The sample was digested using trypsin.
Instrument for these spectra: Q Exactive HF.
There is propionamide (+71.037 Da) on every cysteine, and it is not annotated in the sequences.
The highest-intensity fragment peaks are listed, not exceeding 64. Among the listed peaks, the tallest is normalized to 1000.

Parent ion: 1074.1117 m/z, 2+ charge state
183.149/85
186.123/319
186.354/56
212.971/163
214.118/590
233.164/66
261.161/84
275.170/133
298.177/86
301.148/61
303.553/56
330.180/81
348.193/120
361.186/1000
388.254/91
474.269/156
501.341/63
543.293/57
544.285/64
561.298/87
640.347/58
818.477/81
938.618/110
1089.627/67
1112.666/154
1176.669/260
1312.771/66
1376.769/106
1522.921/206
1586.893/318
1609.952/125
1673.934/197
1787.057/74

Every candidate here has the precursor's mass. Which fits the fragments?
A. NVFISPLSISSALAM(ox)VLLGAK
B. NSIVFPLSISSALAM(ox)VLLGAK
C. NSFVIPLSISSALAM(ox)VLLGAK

A - NVFISPLSISSALAM(ox)VLLGAK. b and y ions that find a matching peak: 14 for A, 9 for B and 9 for C.

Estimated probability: 0.99
Annotated peaks: 361.186 (b3), 214.118 (b2), 186.123 (a2), 1586.893 (y16), 1176.669 (y12), 1522.921 (y16-CH4SO), 1673.934 (y17), 474.269 (b4), 1112.666 (y12-CH4SO), 275.170 (y3), 1609.952 (y17-CH4SO), 348.193 (int FIS), 1376.769 (y14), 388.254 (y4), 561.298 (b5), 298.177 (int ISP), 261.161 (int FI), 818.477 (y8), 330.180 (int FIS-H2O), 1787.057 (y18), 1089.627 (y11), 1312.771 (y14-CH4SO), 233.164 (int FI-CO), 544.285 (b5-NH3), 501.341 (y5), 640.347 (b6-H2O), 543.293 (b5-H2O)